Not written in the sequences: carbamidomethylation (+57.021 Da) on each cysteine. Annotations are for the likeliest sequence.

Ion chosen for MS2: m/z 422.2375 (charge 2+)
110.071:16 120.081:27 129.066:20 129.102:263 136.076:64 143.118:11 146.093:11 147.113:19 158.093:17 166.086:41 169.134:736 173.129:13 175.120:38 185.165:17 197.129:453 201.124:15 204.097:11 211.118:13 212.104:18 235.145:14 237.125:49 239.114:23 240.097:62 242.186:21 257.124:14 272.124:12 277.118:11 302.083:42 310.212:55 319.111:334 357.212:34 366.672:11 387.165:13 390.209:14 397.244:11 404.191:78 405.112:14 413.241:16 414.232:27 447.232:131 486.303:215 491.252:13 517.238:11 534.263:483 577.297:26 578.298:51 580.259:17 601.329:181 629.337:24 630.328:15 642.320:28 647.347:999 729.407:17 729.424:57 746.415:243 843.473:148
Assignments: y7 (647.347); a2 (169.134); y6 (534.263); b2 (197.129); y8 (746.415); parent (843.473); y5 (447.232); b3 (310.212); y1 (175.120); VLSG internal (357.212); y7-H2O (629.337); y1-NH3 (158.093); LS internal (201.124); y4 (390.209); LS-CO internal (173.129); y6-NH3 (517.238); b4 (397.244)
Possible sequences:
  PVLSGGTGR - very strong
Mods: none
Molecular formula: C35H62N12O12
Calculated mass: 842.4610 Da
Mass error: -0.7 ppm
Explained intensity: 64%
Source protein: MYND-type zinc finger-containing chromatin reader ZMYND8 (ZMYND8, Q9ULU4)
Residues: 414-422
Protein's organism: Homo sapiens
Neutral mass: 842.460 Da
Order not shown by the fragments: G6-G8

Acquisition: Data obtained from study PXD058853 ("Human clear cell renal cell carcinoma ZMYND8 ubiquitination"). Material from Homo sapiens was analysed. The peptides result from digestion with trypsin. Spectra from LTQ Orbitrap Elite. Fragment m/z values are singly charged equivalents where a charge could be assigned, and as recorded otherwise.